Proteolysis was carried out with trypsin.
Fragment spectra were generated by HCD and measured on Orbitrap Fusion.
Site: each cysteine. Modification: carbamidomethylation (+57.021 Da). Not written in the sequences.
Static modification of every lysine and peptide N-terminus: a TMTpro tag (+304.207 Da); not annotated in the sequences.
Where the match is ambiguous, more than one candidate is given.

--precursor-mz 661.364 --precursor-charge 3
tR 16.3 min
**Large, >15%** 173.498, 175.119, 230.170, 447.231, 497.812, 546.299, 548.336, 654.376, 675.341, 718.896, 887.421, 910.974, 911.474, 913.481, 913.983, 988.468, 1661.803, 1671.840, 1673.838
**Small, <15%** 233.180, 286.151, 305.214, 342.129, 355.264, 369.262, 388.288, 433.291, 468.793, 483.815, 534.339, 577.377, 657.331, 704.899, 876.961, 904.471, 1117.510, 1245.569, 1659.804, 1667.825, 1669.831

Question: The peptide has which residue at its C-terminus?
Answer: R, arginine.

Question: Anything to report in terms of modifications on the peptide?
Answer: No, there is none to report.

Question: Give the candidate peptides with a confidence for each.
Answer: KQETPDEVGSQR (confidence 99%)

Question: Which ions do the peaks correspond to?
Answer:
175.119 → y1
286.151 → y2-17
305.214 → intact tag
342.129 → internal-PDE
369.262 → b1^2+
433.291 → b2^2+
447.231 → y4
497.812 → b3^2+
546.299 → y5
548.336 → b4^2+
654.376 → b6^2+
657.331 → y6-18
675.341 → y6
718.896 → b7^2+
887.421 → y8
988.468 → y9
1117.510 → y10
1245.569 → y11

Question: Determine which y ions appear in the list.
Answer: y1, y4, y5, y6, y8, y9, y10 and y11.

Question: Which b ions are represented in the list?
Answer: b1, b2, b3, b4, b6 and b7.

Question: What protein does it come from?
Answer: Protein kinase C epsilon type (Prkce, P09216), residues 225 to 236.

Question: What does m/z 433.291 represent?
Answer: m/z 433.291 is due to b2^2+, that is, the first 2 residues (KQ), charge 2+.